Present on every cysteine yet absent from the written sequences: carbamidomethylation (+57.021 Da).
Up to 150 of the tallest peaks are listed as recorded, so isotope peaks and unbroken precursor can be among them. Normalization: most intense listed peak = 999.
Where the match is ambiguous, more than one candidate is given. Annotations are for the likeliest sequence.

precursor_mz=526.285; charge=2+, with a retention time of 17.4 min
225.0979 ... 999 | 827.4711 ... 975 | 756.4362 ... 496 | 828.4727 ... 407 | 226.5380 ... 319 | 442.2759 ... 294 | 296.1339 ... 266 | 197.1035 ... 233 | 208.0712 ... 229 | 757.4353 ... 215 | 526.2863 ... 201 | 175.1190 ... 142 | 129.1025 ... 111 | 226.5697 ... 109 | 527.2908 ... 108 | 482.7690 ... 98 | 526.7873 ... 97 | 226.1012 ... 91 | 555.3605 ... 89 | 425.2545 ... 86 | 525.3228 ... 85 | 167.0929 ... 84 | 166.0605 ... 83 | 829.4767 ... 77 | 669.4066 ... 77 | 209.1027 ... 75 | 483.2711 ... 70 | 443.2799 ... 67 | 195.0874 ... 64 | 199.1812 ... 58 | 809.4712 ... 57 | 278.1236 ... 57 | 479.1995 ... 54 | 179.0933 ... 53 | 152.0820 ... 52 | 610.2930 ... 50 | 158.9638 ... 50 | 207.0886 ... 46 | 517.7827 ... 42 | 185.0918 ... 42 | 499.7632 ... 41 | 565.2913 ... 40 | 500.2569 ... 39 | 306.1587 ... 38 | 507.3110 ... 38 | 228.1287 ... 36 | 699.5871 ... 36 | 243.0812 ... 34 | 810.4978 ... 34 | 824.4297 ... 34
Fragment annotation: 175.1190 y1, 442.2759 y4, 555.3605 y5, 669.4066 y6, 756.4362 y7, 827.4711 y8, 482.7690 y9^2, 225.0979 b2, 296.1339 b3, 610.2930 b6, 425.2545 y4-NH3, 207.0886 b2-H2O, 278.1236 b3-H2O, 479.1995 b5-H2O, 197.1035 a2, 526.2863 p^2, 209.1027 internal-HA, 226.1012 b2 isotope, 443.2799 y4 isotope, 483.2711 y9^2 isotope, 526.7873 p^2 isotope, 527.2908 p^2 2nd isotope, 757.4353 y7 isotope, 828.4727 y8 isotope, 829.4767 y8 2nd isotope
Match: SHASNIPLGR (confident, 99%)
Molecular formula: C44H74N16O14
Calculated monoisotopic mass: 1050.5570 Da
Bond coverage: 7 of 9
Source protein: 2,4-dienoyl-CoA reductase [(3E)-enoyl-CoA-producing] (FOMPIDRAFT_161638, S8DT14)
Residues: 221-230

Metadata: The sample was obtained from Fomitopsis pinicola. Proteins were cut into peptides with trypsin. Which instrument? Orbitrap Exploris 480.